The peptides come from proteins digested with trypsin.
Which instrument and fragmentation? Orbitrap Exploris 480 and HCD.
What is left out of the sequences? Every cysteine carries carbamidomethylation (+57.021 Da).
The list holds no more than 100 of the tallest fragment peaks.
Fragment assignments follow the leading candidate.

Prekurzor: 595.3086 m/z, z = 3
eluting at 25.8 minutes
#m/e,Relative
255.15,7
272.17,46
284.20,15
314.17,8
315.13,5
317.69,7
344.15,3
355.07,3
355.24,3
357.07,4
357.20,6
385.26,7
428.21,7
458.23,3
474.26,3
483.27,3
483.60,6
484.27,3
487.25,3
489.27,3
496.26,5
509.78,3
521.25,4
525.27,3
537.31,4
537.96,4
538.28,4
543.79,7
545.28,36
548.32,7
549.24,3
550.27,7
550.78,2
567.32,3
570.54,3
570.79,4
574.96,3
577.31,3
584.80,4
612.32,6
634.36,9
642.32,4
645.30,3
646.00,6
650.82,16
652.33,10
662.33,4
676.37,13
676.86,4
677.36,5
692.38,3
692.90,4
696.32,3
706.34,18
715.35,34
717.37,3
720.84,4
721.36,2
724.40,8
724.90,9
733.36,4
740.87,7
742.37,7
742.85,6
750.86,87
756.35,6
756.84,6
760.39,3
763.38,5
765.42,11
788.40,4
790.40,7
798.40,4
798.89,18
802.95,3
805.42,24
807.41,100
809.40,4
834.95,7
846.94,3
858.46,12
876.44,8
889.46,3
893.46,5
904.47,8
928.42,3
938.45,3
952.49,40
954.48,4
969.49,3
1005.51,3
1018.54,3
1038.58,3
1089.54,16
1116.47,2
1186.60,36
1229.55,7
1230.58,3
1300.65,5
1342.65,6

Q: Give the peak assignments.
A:
- 272.17: y2
- 385.26: y3
- 548.32: y4
- 805.42: y6
- 952.49: y7
- 1089.54: y8
- 545.28: y8^2
- 1186.60: y9
- 1300.65: y10
- 650.82: y10^2
- 715.35: y11^2
- 750.86: y12^2
- 807.41: y13^2
- 284.20: b3
- 355.24: b4
- 484.27: b5
- 255.15: y2-NH3
- 584.80: y9-H2O^2
- 642.32: y10-NH3^2
- 706.34: y11-H2O^2
- 798.40: y13-H2O^2
- 798.89: y13-NH3^2
- 677.36: b7-H2O
- 314.17: internal LAE
- 315.13: internal AEN

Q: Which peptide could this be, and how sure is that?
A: AVLAENPHFEQYIPR
Estimated probability: 99%

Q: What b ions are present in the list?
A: b3, b4 and b5.

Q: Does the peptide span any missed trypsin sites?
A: None were missed.

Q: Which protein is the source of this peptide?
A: TIGR04552 family protein (MXAN_4858, Q1D2V7), residues 270 to 284.